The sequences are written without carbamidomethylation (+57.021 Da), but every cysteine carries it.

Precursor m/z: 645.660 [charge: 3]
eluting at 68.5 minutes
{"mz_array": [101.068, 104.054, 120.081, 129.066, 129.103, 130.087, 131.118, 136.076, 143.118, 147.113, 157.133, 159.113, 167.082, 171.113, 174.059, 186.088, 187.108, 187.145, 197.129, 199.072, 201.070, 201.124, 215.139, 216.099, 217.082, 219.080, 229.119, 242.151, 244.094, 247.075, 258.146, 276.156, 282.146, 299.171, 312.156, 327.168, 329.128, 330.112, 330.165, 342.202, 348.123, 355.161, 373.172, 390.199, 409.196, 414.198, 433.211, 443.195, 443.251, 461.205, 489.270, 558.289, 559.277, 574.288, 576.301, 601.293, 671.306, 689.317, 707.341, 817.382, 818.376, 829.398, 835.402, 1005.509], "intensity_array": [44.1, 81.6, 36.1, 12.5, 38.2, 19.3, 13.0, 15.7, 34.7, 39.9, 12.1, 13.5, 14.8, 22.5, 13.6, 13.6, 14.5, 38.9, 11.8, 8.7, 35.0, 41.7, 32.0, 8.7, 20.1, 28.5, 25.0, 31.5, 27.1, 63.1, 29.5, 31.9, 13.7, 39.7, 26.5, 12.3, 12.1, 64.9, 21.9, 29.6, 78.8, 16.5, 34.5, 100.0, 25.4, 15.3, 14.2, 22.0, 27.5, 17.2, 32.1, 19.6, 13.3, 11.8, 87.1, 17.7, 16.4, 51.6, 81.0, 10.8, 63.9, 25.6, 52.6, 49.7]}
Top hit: MDTLLDIQGLQMSVNEK (confidence 99%)
Chemical formula: C81H139N21O29S2
Intensity explained: 85%
Backbone bonds with an ion: 13 of 16
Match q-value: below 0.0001
Fragment annotation: 147.11 y1, 276.16 y2, 390.20 y3, 489.27 y4, 576.30 y5, 707.34 y6, 835.40 y7, 1005.51 y9, 247.08 b2, 348.12 b3, 461.21 b4, 574.29 b5, 689.32 b6, 129.10 y1-H2O, 130.09 y1-NH3, 258.15 y2-H2O, 373.17 y3-NH3, 558.29 y5-H2O, 559.28 y5-NH3, 817.38 y7-H2O, 818.38 y7-NH3, 409.20 y7-H2O^2, 330.11 b3-H2O, 443.20 b4-H2O, 671.31 b6-H2O, 219.08 a2, 433.21 a4, 143.12 int. GL-CO, 159.11 int. SV-CO, 171.11 int. GL, 186.09 int. QG, 187.11 int. SV, 187.15 int. TL-CO, 197.13 int. TL-H2O, 199.07 int. DT-H2O, 201.12 int. LD-CO, 215.14 int. TL, 216.10 int. NE-CO, 217.08 int. DT, 229.12 int. LD, 242.15 int. IQ, 244.09 int. NE, 299.17 int. IQG, 312.16 int. DTL-H2O, 330.17 int. DTL, 342.20 int. LLD, 414.20 int. DIQG, 443.25 int. DTLL, 104.05 M immonium

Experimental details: The sample: material: cell pellet. The protein sample was treated with trypsin for digestion. Acquisition instrument: Q Exactive.